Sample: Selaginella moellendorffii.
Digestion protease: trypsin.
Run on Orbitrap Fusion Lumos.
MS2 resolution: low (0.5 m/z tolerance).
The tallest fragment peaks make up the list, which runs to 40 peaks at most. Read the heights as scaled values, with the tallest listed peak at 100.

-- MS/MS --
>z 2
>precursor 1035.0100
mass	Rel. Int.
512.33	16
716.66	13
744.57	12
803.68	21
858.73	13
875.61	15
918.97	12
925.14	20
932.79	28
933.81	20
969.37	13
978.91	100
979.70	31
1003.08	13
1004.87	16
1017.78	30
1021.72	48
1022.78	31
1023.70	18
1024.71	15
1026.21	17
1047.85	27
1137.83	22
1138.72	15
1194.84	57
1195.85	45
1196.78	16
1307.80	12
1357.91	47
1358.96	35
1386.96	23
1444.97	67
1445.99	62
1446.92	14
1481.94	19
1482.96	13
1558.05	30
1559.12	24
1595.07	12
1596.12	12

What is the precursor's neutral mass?
By the relation M = (m/z − 1.00728) × 2, M is 2068.005 Da.

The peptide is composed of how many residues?
Residues: 19.

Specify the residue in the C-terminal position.
K = lysine.

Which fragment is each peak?
716.66 [y7+], 803.68 [y8+ +S], 932.79 [y9+ +E], 1047.85 [y10+ +D], 1194.84 [y11+ +F], 1357.91 [y12+ +Y], 1444.97 [y13+ +S], 1558.05 [y14+ +L], 978.91 [y18++], 875.61 [b8+], 1137.83 [b10+ +FD], 1481.94 [b14+], 1595.07 [b15+ +I], 1026.21 [precursor-H2O++], 933.81 [y9+ iso1], 1138.72 [b10+ iso1], 1195.85 [y11+ iso1], 1358.96 [y12+ iso1], 1445.99 [y13+ iso1], 1482.96 [b14+ iso1], 1559.12 [y14+ iso1], 1596.12 [b15+ iso1]

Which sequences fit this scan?
IPDGELSYFDESGAIQSIK 99%